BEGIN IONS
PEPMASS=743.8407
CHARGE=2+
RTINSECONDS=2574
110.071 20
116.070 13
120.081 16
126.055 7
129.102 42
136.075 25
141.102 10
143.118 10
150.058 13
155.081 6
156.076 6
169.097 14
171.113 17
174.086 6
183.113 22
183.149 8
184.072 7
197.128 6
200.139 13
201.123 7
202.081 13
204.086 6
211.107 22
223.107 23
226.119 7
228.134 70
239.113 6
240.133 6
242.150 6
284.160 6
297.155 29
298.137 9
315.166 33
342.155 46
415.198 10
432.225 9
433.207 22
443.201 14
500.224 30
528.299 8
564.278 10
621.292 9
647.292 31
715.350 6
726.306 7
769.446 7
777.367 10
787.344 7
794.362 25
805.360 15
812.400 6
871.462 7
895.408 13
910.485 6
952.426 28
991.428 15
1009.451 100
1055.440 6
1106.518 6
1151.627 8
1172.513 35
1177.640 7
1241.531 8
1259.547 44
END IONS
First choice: LNSYGGTFFGTHW, probability 99%
Monoisotopic mass: 1485.6677 Da | Error: -0.6 ppm | Matched intensity: 61% | From protein: Uncharacterized protein LOC103512374 (LOC103512376, A0A1S4EFQ3) | Location: 97-109 | Protein's organism: Diaphorina citri | Order not shown by the fragments: L1-N2, H12-W13
Ion assignments: 342.155 -> y(2) | 443.201 -> y(3) | 500.224 -> y(4) | 647.292 -> y(5) | 794.362 -> y(6) | 895.408 -> y(7) | 952.426 -> y(8) | 1009.451 -> y(9) | 1172.513 -> y(10) | 1259.547 -> y(11) | 228.134 -> b(2) | 315.166 -> b(3) | 1241.531 -> y(11)-H2O | 211.107 -> b(2)-NH3 | 297.155 -> b(3)-H2O | 298.137 -> b(3)-NH3 | 200.139 -> a(2) | 174.086 -> int NS-CO | 184.072 -> int NS-H2O | 202.081 -> int NS | 239.113 -> int TH | 110.071 -> imm H | 120.081 -> imm F | 136.075 -> imm Y

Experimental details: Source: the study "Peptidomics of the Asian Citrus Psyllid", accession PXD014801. Sample species: Diaphorina citri. Prep note: protease digestion skipped. The experiment used Orbitrap Fusion Lumos as its mass spectrometer.